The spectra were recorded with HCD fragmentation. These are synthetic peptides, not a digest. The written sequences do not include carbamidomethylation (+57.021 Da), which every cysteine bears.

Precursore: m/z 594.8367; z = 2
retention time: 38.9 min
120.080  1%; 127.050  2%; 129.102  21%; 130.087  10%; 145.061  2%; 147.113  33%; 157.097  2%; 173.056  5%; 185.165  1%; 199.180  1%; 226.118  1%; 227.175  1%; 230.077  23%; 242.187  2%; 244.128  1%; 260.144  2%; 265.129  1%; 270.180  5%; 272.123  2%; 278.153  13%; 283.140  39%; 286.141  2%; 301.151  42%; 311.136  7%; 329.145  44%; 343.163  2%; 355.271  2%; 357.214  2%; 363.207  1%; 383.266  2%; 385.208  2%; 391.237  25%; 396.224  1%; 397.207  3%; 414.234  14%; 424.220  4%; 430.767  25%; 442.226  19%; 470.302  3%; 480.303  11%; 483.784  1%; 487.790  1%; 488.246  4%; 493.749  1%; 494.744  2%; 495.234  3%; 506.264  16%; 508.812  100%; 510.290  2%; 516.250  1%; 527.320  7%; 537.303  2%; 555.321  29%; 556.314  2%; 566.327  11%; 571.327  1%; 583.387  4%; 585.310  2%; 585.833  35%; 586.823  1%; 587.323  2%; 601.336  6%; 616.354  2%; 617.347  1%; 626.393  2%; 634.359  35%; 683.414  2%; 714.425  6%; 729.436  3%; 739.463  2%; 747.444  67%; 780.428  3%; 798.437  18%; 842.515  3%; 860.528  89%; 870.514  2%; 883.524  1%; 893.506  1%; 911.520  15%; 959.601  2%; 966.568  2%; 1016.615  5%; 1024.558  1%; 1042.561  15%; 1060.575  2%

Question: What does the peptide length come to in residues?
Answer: Length: 11 residues.

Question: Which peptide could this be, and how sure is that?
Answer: GDGVILKDLMK, probability 99%

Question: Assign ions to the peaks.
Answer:
147.113,y1
278.153,y2
391.237,y3
506.264,y4
634.359,y5
747.444,y6
860.528,y7
430.767,y7^2+
959.601,y8
480.303,y8^2+
1016.615,y9
508.812,y9^2+
566.327,y10^2+
173.056,b2
230.077,b3
329.145,b4
442.226,b5
683.414,b7
798.437,b8
911.520,b9
1042.561,b10
129.102,y1-H2O
130.087,y1-NH3
260.144,y2-H2O
616.354,y5-H2O
729.436,y6-H2O
842.515,y7-H2O
311.136,b4-H2O
424.220,b5-H2O
537.303,b6-H2O
780.428,b8-H2O
893.506,b9-H2O
1024.558,b10-H2O
145.061,a2
301.151,a4
414.234,a5
883.524,a9
585.833,precursor-H2O^2+
157.097,GV internal
199.180,IL-CO internal
227.175,IL internal
242.187,LK internal
244.128,KD internal
270.180,GVI internal
272.123,DGV internal
355.271,ILK internal
357.214,LKD internal
383.266,GVIL internal
385.208,DGVI internal

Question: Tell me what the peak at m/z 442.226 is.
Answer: The ion at m/z 442.226 is b5, corresponding to the first 5 residues (GDGVI), charge 1+.

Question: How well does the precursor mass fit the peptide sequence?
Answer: Taking 594.8365 as the calculated m/z, the error equals +0.4 ppm.